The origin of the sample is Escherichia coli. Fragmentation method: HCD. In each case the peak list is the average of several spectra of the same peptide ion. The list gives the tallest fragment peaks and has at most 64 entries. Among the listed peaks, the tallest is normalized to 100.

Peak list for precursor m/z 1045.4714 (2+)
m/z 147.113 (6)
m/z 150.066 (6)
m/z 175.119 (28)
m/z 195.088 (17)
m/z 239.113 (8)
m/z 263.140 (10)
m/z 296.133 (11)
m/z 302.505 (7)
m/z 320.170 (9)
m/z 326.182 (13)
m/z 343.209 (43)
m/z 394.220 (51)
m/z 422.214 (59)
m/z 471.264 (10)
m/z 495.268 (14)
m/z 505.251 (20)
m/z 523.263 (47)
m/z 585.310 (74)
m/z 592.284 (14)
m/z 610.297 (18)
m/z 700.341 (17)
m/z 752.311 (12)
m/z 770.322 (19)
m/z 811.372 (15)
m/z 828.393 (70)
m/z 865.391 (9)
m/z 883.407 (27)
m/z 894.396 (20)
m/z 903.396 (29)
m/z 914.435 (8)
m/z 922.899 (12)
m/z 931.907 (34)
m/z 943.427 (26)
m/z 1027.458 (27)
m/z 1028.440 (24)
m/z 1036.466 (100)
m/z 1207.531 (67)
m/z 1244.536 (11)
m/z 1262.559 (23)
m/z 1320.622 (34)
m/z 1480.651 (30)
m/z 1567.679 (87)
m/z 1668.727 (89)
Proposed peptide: GGIGHTSC[+57.0215]LYTDQDNQPAR
Match confidence: 0.99
Share of listed intensity explained: 92%; Backbone bonds with an ion: 15 of 18; Source protein: Bifunctional aldehyde-alcohol dehydrogenase AdhE (adhE, P0A9Q7); Residues: 363-381; Species: Escherichia coli
Identified fragments: [(175.119, "y1"), (343.209, "y3"), (471.264, "y4"), (585.310, "y5"), (700.341, "y6"), (828.393, "y7"), (943.427, "y8"), (1207.531, "y10"), (1320.622, "y11"), (1480.651, "y12"), (1567.679, "y13"), (1668.727, "y14"), (903.396, "y15++"), (931.907, "y16++"), (422.214, "b5"), (523.263, "b6"), (610.297, "b7"), (770.322, "b8"), (883.407, "b9"), (1262.559, "b12"), (922.899, "b17++"), (326.182, "y3-NH3"), (811.372, "y7-NH3"), (894.396, "y15-H2O++"), (505.251, "b6-H2O"), (592.284, "b7-H2O"), (752.311, "b8-H2O"), (865.391, "b9-H2O"), (1244.536, "b12-H2O"), (394.220, "a5"), (495.268, "a6"), (1036.466, "p-H2O++"), (195.088, "internal GH"), (239.113, "internal HT"), (296.133, "internal GHT")]